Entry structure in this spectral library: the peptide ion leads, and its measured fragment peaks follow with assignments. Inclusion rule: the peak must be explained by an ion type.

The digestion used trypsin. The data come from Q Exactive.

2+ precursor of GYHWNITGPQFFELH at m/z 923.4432
110.072[100](imm. H) 156.077[92](y1) 358.151[85](b3) 340.141[43](b3-H2O) 398.204[27](y3) 269.161[26](y2) 120.081[26](imm. F) 1075.522[24](y9) 658.273[24](b5) 771.358[20](b6)
159.092[19](imm. W) 974.474[18](y8) 1302.647[18](y11) 544.230[16](b4) 136.076[13](imm. Y) 324.146[12](HW internal) 1488.730[12](y12) 516.239[12](a4) 917.453[11](y7) 545.277[11](y4)
226.119[10](PQ internal) 1188.610[10](y10) 296.152[8](HW-CO internal) 692.339[8](y5) 872.403[8](b7) 929.420[8](b8) 380.193[8](y3-H2O) 1154.540[7](b10) 813.898[7](y13++ isotope) 1577.716[6](b13)
438.187[6](HWN internal) 101.072[6](imm. Q) 651.312[5](b11++) 854.400[5](b7-H2O) 813.394[5](y13++) 641.243[5](b5-NH3) 283.141[5](GPQ internal) 373.188[5](PQF internal) 251.148[5](y2-H2O) 1301.602[5](b11)
Assignment confidence: 99%

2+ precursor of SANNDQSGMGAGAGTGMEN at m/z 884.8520
244.093[100](y2-H2O) 262.104[46](y2) 133.061[34](y1) 608.238[24](y6) 104.053[23](imm. M) 502.191[22](b5) 318.112[19](GME internal) 736.295[18](y8) 613.228[15](b6-NH3) 159.076[14](b2)
864.351[13](y10) 590.228[12](y6-H2O) 216.098[12](GTG internal) 393.144[12](y3) 485.167[11](b5-NH3) 198.087[11](GTG-H2O internal) 630.253[11](b6) 131.082[11](a2) 450.166[10](y4) 718.286[9](y8-H2O)
551.209[9](y5)
Assignment confidence: 99%